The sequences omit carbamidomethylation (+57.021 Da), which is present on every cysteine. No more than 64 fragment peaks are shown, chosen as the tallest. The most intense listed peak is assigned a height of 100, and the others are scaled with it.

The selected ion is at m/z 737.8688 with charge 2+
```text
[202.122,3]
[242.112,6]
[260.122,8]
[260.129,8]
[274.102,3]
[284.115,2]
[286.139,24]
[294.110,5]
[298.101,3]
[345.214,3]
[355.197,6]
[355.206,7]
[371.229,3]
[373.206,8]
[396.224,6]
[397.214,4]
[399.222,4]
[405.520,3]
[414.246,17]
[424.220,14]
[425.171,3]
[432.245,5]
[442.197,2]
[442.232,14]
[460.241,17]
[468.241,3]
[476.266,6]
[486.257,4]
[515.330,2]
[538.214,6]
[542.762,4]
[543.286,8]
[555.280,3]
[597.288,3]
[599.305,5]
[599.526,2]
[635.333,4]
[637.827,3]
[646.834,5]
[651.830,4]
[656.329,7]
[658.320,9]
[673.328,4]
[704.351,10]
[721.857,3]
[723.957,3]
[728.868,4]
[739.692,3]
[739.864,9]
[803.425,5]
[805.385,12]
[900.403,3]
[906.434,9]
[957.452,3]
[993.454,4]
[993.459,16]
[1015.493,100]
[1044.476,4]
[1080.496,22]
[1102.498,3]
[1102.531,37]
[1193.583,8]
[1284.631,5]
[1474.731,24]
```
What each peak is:
242.112,b3-H2O
260.122,b3
345.214,a4
355.197,b4-H2O
373.206,b4
432.245,a5
442.232,b5-H2O
460.241,b5
476.266,y4
542.762,y10-H2O²⁺
599.305,y11-H2O²⁺
651.830,y12²⁺
704.351,y6
728.868,precursor-H2O²⁺
803.425,y7
1015.493,y9
1102.531,y10
1284.631,y12-H2O
1474.731,precursor
Likeliest peptide: TASLSPDVNNPGFR
Estimated confidence: 0.99
Modified residues: none
Precursor error: +1.2 ppm
Share of listed intensity explained: 50%
Bonds covered: 7 of 13
Source protein: Methionine synthase (metH, Q57FI9)
Protein positions: 155-168
Protein's organism: Brucella abortus
Precursor neutral mass: 1473.723 Da
Residues the ladder does not order: T1-A2, P6-D7, P11-R14

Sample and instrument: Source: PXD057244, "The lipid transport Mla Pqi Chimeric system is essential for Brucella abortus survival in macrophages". Organism: Brucella abortus. Digestion of the proteins employed trypsin. Recorded on timsTOF Pro.